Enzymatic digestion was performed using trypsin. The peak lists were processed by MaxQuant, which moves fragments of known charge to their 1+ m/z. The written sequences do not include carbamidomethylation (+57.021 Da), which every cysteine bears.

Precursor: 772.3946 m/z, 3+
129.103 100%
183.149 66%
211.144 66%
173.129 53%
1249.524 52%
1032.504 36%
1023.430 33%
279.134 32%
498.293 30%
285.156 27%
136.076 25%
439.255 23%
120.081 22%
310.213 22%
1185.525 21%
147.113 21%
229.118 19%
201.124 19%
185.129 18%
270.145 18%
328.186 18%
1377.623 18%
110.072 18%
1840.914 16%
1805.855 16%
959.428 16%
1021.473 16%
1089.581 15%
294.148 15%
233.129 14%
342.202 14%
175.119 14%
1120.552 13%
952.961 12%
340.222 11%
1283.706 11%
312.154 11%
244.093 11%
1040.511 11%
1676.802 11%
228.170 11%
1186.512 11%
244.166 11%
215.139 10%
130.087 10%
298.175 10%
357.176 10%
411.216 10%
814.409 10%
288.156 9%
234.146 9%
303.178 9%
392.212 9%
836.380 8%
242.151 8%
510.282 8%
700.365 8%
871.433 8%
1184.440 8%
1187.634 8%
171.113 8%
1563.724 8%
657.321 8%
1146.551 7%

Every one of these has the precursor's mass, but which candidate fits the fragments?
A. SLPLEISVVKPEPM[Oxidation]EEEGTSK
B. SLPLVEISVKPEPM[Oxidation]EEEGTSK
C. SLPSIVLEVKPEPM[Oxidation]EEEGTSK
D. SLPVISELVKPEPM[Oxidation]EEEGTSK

Option B.

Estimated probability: 98%
Fragment matches: y1-H2O at 129.10 | y1-NH3 at 130.09 | y1 at 147.11 | a2 at 173.13 | b2 at 201.12 | y2 at 234.15 | b3 at 298.18 | internal PLV at 310.21 | internal LVE at 342.20 | y4 at 392.21 | internal PLVE at 439.26 | y17²⁺ at 952.96 | y9-CH4SO at 959.43 | y9 at 1023.43 | b19-H2O²⁺ at 1032.50 | y11-CH4SO at 1185.53 | y11 at 1249.52 | y12 at 1377.62 | y14 at 1563.72 | y15 at 1676.80 | y16 at 1805.86 | y17-CH4SO at 1840.91